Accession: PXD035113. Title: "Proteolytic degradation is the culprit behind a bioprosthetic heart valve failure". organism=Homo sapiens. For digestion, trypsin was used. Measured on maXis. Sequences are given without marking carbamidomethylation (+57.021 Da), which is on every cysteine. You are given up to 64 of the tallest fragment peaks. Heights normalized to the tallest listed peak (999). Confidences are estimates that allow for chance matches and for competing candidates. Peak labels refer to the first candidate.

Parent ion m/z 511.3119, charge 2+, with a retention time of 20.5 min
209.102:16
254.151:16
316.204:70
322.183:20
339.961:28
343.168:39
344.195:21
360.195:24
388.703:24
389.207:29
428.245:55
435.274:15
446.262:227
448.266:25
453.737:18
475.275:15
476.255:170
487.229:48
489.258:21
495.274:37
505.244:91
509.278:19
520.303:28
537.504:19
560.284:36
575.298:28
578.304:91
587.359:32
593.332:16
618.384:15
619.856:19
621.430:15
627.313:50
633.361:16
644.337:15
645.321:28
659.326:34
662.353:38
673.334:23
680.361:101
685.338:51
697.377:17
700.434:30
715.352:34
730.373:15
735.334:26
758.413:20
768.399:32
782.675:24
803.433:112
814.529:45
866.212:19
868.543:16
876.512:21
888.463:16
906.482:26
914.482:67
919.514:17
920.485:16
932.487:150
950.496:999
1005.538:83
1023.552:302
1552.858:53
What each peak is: none
Sequences that fit: none found